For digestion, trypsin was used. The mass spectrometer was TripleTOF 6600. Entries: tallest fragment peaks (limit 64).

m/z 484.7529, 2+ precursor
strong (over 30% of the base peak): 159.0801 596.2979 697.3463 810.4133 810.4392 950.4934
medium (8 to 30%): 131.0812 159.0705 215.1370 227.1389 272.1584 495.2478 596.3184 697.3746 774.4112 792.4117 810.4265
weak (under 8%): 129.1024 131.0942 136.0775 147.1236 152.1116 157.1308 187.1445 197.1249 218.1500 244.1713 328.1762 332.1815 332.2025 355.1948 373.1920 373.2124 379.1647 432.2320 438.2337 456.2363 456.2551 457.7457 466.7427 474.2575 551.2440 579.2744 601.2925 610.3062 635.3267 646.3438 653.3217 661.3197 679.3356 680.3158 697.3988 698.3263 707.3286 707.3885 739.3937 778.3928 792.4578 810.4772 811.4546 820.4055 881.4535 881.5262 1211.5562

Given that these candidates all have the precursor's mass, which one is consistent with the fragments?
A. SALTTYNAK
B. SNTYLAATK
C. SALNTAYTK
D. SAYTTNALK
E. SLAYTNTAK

It is A, SALTTYNAK. Looking at matched b and y ions, we get 11 for A, 2 for B, 5 for C, 3 for D and 4 for E.

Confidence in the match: 0.99
Ion assignments:
218.1500 → y2
332.2025 → y3
495.2478 → y4
596.2979 → y5
697.3463 → y6
810.4392 → y7
881.4535 → y8
159.0801 → b2
272.1584 → b3
373.2124 → b4
474.2575 → b5
129.1024 → y1-H2O
579.2744 → y5-NH3
679.3356 → y6-H2O
680.3158 → y6-NH3
792.4117 → y7-H2O
432.2320 → y8-H2O^2+
355.1948 → b4-H2O
456.2363 → b5-H2O
131.0812 → a2
244.1713 → a3
187.1445 → LT-CO internal
197.1249 → LT-H2O internal
215.1370 → LT internal
379.1647 → TYN internal
136.0775 → imm(Y)
811.4546 → y7 13C